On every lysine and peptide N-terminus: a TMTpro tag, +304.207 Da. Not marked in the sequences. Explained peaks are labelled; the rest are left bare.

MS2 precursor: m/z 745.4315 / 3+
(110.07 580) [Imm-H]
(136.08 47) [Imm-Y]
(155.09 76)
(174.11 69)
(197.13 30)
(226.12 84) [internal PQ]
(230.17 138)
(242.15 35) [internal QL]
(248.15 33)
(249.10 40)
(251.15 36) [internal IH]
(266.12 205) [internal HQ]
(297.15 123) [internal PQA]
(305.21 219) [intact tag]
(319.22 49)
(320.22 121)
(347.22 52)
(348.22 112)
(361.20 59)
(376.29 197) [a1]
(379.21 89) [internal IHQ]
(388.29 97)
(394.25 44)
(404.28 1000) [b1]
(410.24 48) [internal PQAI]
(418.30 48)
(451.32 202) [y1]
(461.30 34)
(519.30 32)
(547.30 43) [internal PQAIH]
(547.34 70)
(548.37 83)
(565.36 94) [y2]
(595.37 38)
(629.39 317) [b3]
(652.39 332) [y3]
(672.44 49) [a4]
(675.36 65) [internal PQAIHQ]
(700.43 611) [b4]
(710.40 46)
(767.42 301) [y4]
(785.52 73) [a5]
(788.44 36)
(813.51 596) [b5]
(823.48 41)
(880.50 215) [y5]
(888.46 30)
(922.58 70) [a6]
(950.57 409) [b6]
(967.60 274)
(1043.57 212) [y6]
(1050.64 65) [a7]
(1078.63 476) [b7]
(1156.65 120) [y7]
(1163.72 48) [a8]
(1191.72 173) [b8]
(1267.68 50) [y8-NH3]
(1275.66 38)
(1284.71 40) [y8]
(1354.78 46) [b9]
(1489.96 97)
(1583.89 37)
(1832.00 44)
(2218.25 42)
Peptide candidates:
1. VPQAIHQLYLDSNK [near certain]
PTMs: only the fixed ones
Elemental formula: C89[13C]14H166N22[15N]4O28
Calculated mass: 2233.2716 Da
Intensity explained: 79%
Bond coverage: 12 of 13
Protein: Prolargin (Prelp, Q9JK53)
Protein positions: 236-249
Organism: Mus musculus
Neutral mass: 2233.273 Da
Order not shown by the fragments: P2-Q3

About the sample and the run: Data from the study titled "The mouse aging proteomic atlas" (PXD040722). Species of origin: Mus musculus. Recorded for this sample: strain: C57BL/6J; genotype: wild type; mixed in run: ages 6, 15, 24 and 30 months. Digestion was done with trypsin. Instrument for these spectra: Orbitrap Fusion Lumos.